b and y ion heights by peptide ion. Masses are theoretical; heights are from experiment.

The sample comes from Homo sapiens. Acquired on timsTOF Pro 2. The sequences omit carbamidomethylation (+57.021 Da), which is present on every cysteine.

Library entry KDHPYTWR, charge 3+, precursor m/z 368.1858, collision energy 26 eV
361.1983 | 58 (y2+)
381.1881 | 76 (b3+)
462.2459 | 73 (y3+)
478.2408 | 53 (b4+)
487.7276 | 22 (y7++)
625.3093 | 69 (y4+)
722.3621 | 100 (y5+)
974.4479 | 6 (y7+)

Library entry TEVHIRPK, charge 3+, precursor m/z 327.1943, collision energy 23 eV
325.7085 | 86 (y5++)
375.2427 | 77 (y6++)
400.2667 | 61 (y3+)
417.2350 | 100 (b7++)
513.3508 | 51 (y4+)
650.4097 | 70 (y5+)
749.4781 | 55 (y6+)

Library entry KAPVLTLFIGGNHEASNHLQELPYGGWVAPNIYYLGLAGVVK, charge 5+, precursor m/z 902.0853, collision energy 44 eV
246.1812 | 27 (y2+)
396.2605 | 45 (b4+)
402.2711 | 26 (y4+)
473.3082 | 14 (y5+)
509.3446 | 21 (b5+)
586.3923 | 43 (y6+)
610.3923 | 8 (b6+)
643.4138 | 100 (y7+)
674.8904 | 26 (b13++)
703.9058 | 79 (y13++)
723.4763 | 23 (b7+)
739.4117 | 18 (b14++)
739.4243 | 36 (y14++)
756.4978 | 40 (y8+)
774.9303 | 54 (b15++)
870.5447 | 35 (b8+)
875.4678 | 34 (b17++)
919.5612 | 36 (y9+)
983.6288 | 30 (b9+)
1000.5392 | 19 (b19++)
1064.5685 | 25 (b20++)
1082.6245 | 59 (y10+)
1129.0898 | 42 (b21++)
1185.6318 | 47 (b22++)
1195.7085 | 20 (y11+)
1211.7147 | 25 (b12+)
1309.7515 | 14 (y12+)
1372.7114 | 56 (b26++)
1406.8042 | 36 (y13+)
1477.8413 | 17 (y14+)

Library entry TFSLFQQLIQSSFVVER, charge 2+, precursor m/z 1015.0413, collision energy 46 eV
249.1234 | 17 (b2+)
304.1616 | 32 (y2+)
336.1554 | 18 (b3+)
403.2299 | 22 (y3+)
449.2395 | 36 (b4+)
502.2984 | 30 (y4+)
596.3079 | 43 (b5+)
649.3668 | 29 (y5+)
724.3665 | 10 (b6+)
736.3988 | 36 (y6+)
823.4308 | 31 (y7+)
852.4250 | 41 (b7+)
951.4894 | 100 (y8+)
965.5091 | 20 (b8+)
1064.5735 | 82 (y9+)
1078.5931 | 23 (b9+)
1177.6576 | 32 (y10+)
1206.6517 | 34 (b10+)
1293.6837 | 6 (b11+)
1305.7162 | 25 (y11+)
1380.7158 | 5 (b12+)
1433.7747 | 14 (y12+)
1527.7842 | 16 (b13+)
1626.8527 | 2 (b14+)

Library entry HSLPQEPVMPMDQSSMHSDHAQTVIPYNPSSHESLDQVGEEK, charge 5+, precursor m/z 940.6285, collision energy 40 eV
338.1823 | 29 (b3+)
346.6718 | 29 (b6++)
395.1981 | 35 (b7++)
435.2350 | 27 (b4+)
444.7323 | 24 (b8++)
462.2195 | 26 (y4+)
510.2526 | 30 (b9++)
558.7789 | 34 (b10++)
563.2936 | 22 (b5+)
635.7991 | 40 (y11++)
689.3464 | 3 (y6+)
692.3362 | 27 (b6+)
771.3575 | 33 (y14++)
789.3580 | 34 (b14++)
804.3734 | 21 (y7+)
828.3790 | 29 (y15++)
888.4574 | 100 (b8+)
898.3942 | 38 (b16++)
917.4575 | 22 (y8+)
958.4371 | 62 (y17++)
966.9237 | 29 (b17++)
1004.4895 | 20 (y9+)
1014.9791 | 24 (y18++)
1019.4979 | 32 (b9+)
1067.9531 | 21 (b19++)
1115.0371 | 30 (y20++)
1116.5507 | 18 (b10+)
1133.5321 | 25 (y10+)
1136.4827 | 22 (b20++)
1172.0012 | 20 (b21++)
1236.0305 | 9 (b22++)
1270.5909 | 8 (y11+)
1561.7096 | 3 (y28++)
1655.7507 | 3 (y15+)

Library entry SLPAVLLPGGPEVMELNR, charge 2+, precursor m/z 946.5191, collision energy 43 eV
369.2133 | 66 (b4+)
402.2459 | 77 (y3+)
468.2816 | 76 (b5+)
531.2885 | 68 (y4+)
581.3657 | 100 (b6+)
662.3290 | 52 (y5+)
694.4498 | 66 (b7+)
791.5026 | 48 (b8+)
987.4928 | 8 (y8+)
1044.5143 | 57 (y9+)
1101.5358 | 9 (y10+)
1198.5885 | 51 (y11+)
1311.6726 | 24 (y12+)

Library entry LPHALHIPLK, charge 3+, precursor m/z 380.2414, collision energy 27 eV
335.1952 | 36 (b6++)
357.2496 | 93 (y3+)
396.2605 | 44 (y7++)
419.2401 | 76 (b4+)
470.3337 | 90 (y4+)
532.3242 | 100 (b5+)
669.3831 | 67 (b6+)
720.4767 | 96 (y6+)
791.5138 | 46 (y7+)
928.5727 | 32 (y8+)